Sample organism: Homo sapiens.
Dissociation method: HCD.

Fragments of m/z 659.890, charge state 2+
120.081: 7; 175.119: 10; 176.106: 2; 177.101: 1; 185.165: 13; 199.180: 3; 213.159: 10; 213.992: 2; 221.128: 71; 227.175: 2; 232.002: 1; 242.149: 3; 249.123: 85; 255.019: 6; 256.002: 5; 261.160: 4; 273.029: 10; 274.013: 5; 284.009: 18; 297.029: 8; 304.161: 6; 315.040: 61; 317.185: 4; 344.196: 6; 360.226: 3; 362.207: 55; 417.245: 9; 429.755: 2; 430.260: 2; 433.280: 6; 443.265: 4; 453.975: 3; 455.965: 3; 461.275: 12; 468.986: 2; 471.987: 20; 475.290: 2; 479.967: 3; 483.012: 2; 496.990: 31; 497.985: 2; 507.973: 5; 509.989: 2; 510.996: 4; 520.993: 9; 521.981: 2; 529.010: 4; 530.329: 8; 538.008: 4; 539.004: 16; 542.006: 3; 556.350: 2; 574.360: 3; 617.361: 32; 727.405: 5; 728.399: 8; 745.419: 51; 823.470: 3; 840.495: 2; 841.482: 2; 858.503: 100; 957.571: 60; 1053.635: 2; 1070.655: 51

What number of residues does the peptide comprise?
The peptide is 11 residues long.

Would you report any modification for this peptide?
No modification to report.

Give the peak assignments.
175.119 → y1
304.161 → y2
417.245 → y3
530.329 → y4
617.361 → y5
745.419 → y6
858.503 → y7
429.755 → y7^2+
957.571 → y8
1070.655 → y9
249.123 → b2
362.207 → b3
461.275 → b4
574.360 → b5
727.405 → y6-H2O
728.399 → y6-NH3
840.495 → y7-H2O
841.482 → y7-NH3
1053.635 → y9-NH3
344.196 → b3-H2O
443.265 → b4-H2O
556.350 → b5-H2O
221.128 → a2
433.280 → a4
185.165 → int. LV-CO
199.180 → int. LL-CO
213.159 → int. LV
227.175 → int. LL
242.149 → int. LQ
261.160 → int. FL
360.226 → int. FLV
120.081 → imm F

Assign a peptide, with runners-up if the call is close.
1. TFLVLQSLLER (prob. 0.99)

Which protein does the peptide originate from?
Fanconi anemia group E protein (FANCE, Q9HB96), residues 450 to 460.

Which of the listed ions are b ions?
b2, b3, b4 and b5.

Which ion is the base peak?
m/z 858.503: y7, the last 7 residues (LQSLLER), charge 1+.

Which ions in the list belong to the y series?
y1, y2, y3, y4, y5, y6, y7, y8 and y9.